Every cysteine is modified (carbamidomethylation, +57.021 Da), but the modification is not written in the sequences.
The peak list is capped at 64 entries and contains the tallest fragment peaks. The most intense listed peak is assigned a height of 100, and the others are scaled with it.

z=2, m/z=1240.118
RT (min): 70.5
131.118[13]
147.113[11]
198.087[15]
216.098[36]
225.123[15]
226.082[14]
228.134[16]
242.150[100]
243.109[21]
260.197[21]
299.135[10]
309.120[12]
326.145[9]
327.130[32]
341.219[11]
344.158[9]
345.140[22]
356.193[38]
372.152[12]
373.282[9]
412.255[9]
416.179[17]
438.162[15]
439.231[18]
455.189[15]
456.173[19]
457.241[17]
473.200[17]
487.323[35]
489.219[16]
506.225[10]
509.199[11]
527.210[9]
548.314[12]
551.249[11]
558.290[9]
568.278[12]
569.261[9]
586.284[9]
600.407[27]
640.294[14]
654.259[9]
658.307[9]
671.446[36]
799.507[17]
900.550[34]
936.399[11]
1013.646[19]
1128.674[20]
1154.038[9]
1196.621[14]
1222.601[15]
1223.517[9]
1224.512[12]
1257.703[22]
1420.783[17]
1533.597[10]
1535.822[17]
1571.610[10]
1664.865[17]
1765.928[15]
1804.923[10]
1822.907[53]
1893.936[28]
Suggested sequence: IQNTEAGTEDYEDLTQALNLIK [very high, 99%]
Mods: none
Calculated monoisotopic mass: 2478.2126 Da
Share of listed intensity explained: 74%
Cleavages seen: 19 of 21
Residues the ladder does not order: I1-Q2, G7-T8
Peak assignments: 242.150 (b2), 1822.907 (y16), 356.193 (b3), 671.446 (y6), 216.098 (int. NT), 487.323 (y4), 900.550 (y8), 327.130 (int. NTE-H2O), 1893.936 (y17), 600.407 (y5), 345.140 (int. NTE), 1257.703 (y11), 243.109 (int. QN), 260.197 (y2), 1128.674 (y10), 1013.646 (y9), 439.231 (b4-H2O), 799.507 (y7), 457.241 (b4), 416.179 (int. NTEA), 1420.783 (y12), 1664.865 (y14), 473.200 (int. QNTE), 1535.822 (y13), 228.134 (int. LN), 198.087 (int. NT-H2O), 225.123 (b2-NH3), 640.294 (b6-NH3), 568.278 (b5-H2O), 341.219 (int. LNL), 147.113 (y1), 1804.923 (y16-H2O), 344.158 (int. QNT), 326.145 (int. QNT-H2O), 558.290 (a5), 586.284 (b5), 412.255 (int. ALNL), 373.282 (y3), 569.261 (b5-NH3)

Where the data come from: Sampled organism(s): Homo sapiens. The sample: clinical group: histologically normal; time: adult; material: monocytes; extract: basic reversed-phase peptide fractionation; method: basic reversed-phase fractionation, LTQ Orbitrap Elite; fraction: 13. Peptides were fragmented with HCD.